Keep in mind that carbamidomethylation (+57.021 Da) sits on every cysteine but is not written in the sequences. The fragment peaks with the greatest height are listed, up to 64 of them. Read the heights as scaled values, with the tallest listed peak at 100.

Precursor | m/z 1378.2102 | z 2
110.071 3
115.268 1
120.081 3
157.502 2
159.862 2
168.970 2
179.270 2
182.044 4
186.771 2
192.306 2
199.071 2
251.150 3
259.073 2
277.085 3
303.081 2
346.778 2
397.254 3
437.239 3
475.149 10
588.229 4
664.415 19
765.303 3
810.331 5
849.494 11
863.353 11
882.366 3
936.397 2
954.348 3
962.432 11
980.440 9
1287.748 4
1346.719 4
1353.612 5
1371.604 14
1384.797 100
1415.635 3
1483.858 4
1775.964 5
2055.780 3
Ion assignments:
y3 397.25
y6 664.42
y8 849.49
y12 1287.75
y13 1384.80
y14 1483.86
y16 1775.96
b7 810.33
b9 980.44
b12 1371.60
b2-CH4SO 199.07
b4-H2O 475.15
b5-H2O 588.23
b8-H2O 863.35
b9-H2O 962.43
b12-H2O 1353.61
HL internal 251.15
M(+15.99)E-H2O internal 259.07
M(+15.99)E internal 277.09
PPEL internal 437.24
immonium H 110.07
immonium F 120.08
Sequence: DM(+15.99)ETIGFAVYEVPPELVGQPAVHLK
Reliability: very likely
Mods: oxidation on M2
Formula: C126H195N29O38S
Calculated mass: 2754.3939 Da
Mass error: +4.4 ppm
Cleavages seen: 8 of 24
Protein match: Calpain-1 catalytic subunit (CAPN1, P07384)
Protein's organism: Homo sapiens
Neutral mass: 2754.406 Da
Stretches of unproven order: D1-F7, A8-V9, Y10-E11, P14-V17, G18-Q19, P20-V22, H23-K25

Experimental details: Sample origin: Homo sapiens. Proteins were subjected to digestion with trypsin. Method used for fragmentation: HCD.